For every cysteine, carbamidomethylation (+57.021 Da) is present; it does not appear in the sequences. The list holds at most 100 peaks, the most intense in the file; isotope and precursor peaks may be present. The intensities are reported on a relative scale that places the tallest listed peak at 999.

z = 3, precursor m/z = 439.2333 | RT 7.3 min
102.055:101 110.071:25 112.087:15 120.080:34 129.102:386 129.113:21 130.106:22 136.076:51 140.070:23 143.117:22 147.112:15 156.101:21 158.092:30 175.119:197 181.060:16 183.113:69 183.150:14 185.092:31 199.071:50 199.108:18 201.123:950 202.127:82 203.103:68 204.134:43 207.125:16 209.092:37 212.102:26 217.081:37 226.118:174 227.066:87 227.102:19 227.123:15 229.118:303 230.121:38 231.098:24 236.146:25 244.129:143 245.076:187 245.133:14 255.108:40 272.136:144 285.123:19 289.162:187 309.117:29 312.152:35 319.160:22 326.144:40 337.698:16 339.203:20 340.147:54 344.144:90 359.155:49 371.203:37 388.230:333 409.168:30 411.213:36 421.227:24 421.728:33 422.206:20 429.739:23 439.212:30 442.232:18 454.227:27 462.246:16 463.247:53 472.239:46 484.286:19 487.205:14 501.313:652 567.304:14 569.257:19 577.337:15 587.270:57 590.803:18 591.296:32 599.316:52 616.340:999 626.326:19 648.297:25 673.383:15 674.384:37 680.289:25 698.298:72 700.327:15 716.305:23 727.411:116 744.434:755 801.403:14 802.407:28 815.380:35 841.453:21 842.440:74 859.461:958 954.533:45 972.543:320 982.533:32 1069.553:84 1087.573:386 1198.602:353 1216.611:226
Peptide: VEDLDKDLVNR [0.99]
Molecular formula: C55H94N16O21 | Precursor error: +0.1 ppm | Bonds covered: 10 of 10 | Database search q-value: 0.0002 | Measured neutral mass: 1314.678 Da | Residues the ladder does not order: none
Explained peaks: 102.055 -> Imm-E; 112.087 -> Imm-R-17; 129.113 -> Imm-R; 158.092 -> y1-17; 175.119 -> y1; 201.123 -> a2; 202.127 -> a2 M+1; 217.081 -> ED-28 internal; 227.066 -> ED-18 internal; 229.118 -> b2; 230.121 -> b2 M+1; 244.129 -> DK internal; 245.076 -> ED internal; 245.133 -> DK internal M+1; 272.136 -> y2-17; 289.162 -> y2; 344.144 -> b3; 359.155 -> DKD internal; 371.203 -> y3-17; 388.230 -> y3; 421.227 -> y7-18^2; 442.232 -> DLVN internal; 472.239 -> DLDK internal; 484.286 -> y4-17; 501.313 -> y4; 599.316 -> y5-17; 616.340 -> y5; 727.411 -> y6-17; 744.434 -> y6; 815.380 -> b7; 841.453 -> y7-18; 842.440 -> y7-17; 859.461 -> y7; 954.533 -> y8-18; 972.543 -> y8; 1069.553 -> y9-18; 1087.573 -> y9; 1198.602 -> y10-18; 1216.611 -> y10

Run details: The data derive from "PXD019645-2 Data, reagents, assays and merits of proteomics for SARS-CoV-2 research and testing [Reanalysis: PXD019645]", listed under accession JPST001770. Proteins were cut into peptides with trypsin. Which instrument? Orbitrap Fusion Lumos.